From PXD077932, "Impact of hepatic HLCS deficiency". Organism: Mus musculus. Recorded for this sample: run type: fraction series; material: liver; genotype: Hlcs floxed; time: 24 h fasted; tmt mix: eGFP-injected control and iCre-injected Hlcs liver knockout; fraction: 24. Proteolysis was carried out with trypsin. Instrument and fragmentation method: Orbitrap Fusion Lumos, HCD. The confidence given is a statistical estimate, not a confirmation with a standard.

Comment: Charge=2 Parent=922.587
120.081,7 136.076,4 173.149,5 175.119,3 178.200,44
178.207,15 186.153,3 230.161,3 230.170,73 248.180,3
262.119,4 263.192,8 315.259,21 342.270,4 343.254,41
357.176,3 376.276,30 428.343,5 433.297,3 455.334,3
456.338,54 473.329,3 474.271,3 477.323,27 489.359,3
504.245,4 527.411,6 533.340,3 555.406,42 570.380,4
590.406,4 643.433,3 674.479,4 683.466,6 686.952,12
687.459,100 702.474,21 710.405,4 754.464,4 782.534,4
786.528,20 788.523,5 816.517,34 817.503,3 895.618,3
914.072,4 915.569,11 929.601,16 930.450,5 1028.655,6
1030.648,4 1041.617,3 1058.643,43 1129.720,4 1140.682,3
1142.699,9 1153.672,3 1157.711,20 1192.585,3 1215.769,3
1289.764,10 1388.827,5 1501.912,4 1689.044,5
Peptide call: [TMT6plex]-ILVFNIEVPITK[TMT6plex]
Estimated confidence: almost certain
Calculated mass: 1843.1589 Da
Share of listed intensity explained: 80%
Cleavages seen: 11 of 11
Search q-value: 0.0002
Species: Mus musculus
Residues whose order the peaks leave open: none
Peaks accounted for:
- 376.276: y1
- 477.323: y2
- 590.406: y3
- 687.459: y4
- 786.528: y5
- 915.569: y6
- 1028.655: y7
- 1142.699: y8
- 1289.764: y9
- 1388.827: y10
- 1501.912: y11
- 343.254: b1
- 456.338: b2
- 555.406: b3
- 702.474: b4
- 816.517: b5
- 929.601: b6
- 1058.643: b7
- 1157.711: b8
- 1041.617: b7-NH3
- 1140.682: b8-NH3
- 315.259: a1
- 428.343: a2
- 527.411: a3
- 674.479: a4
- 788.523: a5
- 1030.648: a7
- 1129.720: a8
- 914.072: precursor-NH3(2+)
- 262.119: int. FN
- 357.176: int. NIE
- 474.271: int. LVFN
- 504.245: int. FNIE
- 120.081: immonium F
- 230.170: tag ion